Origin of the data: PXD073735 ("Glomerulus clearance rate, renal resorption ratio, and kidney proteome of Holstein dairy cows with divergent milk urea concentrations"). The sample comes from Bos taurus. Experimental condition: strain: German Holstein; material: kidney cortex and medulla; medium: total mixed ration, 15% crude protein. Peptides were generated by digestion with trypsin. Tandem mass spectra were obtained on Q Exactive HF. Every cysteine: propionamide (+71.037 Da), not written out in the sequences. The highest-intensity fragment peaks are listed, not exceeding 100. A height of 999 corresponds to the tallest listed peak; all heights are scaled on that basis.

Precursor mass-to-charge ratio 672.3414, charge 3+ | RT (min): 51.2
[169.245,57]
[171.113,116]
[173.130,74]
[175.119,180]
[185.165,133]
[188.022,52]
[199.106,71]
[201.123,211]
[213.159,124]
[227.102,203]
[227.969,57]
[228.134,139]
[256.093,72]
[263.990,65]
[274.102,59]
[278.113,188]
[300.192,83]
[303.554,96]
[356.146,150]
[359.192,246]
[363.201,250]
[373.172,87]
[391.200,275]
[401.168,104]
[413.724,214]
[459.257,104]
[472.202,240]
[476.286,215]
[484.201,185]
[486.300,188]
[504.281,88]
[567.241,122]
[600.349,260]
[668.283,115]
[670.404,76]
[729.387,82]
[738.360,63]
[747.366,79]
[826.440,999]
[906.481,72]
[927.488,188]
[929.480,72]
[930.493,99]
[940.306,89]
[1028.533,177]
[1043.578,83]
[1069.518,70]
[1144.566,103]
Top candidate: LGGYLPEEQTTPENPTIR, 99%
Modifications: none; Formula: C88H139N23O31; Calculated monoisotopic mass: 2014.0007 Da; Error: +0.8 ppm; Explained intensity: 60%; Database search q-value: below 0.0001; Source protein: DnaJ heat shock protein family (Hsp40) member C13 (DNAJC13, A0AAA9SZH0); Taxon: Bos taurus; Measured neutral mass: 2014.002 Da; Order taken from the database: L1-G2, P6-Q9, P15-I17
Fragment ions: b2 = 171.11 | y1 = 175.12 | TP internal = 199.11 | PE internal = 227.10 | b3 = 228.13 | GGY internal = 278.11 | PEE internal = 356.15 | a4 = 363.20 | b4 = 391.20 | y7 2+ = 413.72 | a5 = 476.29 | PEEQ internal = 484.20 | y4 = 486.30 | b5 = 504.28 | y5 = 600.35 | y6 = 729.39 | y13-H2O 2+ = 747.37 | y7 = 826.44 | y8 = 927.49 | y9 = 1028.53